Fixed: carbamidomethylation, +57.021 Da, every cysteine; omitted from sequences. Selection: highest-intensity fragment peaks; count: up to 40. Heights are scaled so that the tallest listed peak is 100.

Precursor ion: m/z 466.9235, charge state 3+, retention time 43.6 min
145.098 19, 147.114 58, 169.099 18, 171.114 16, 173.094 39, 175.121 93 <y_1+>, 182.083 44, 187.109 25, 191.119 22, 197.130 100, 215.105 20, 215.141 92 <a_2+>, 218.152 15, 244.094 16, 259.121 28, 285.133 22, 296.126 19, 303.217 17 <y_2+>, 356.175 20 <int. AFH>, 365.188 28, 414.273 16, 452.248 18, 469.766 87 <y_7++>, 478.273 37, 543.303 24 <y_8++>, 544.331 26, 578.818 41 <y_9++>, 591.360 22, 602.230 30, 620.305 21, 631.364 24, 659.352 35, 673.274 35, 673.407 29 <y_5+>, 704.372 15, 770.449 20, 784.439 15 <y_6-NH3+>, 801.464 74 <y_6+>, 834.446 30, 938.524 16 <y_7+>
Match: EIAFHQEQIKR [near certain, 99%]
PTMs: none
Monoisotopic mass: 1397.7415 Da
Precursor error: +5.1 ppm
Matched intensity: 38%
Bond coverage: 7 of 10
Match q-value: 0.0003
Source protein: ATP synthase F1 subunit epsilon (778527, A0FDQ6)
Taxon: Bombyx mori
Observed mass: 1397.749 Da
Order not fixed by the main ion series: E1-I2, E7-I9

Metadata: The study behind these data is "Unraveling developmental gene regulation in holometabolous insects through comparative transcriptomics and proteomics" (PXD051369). In terms of species, the sample is from Bombyx mori. Sample details: material: whole animal; time: egg, freshly laid (white); stage: egg. Cleaved with trypsin. Acquisition details: instrument Orbitrap Exploris 480, fragmentation HCD.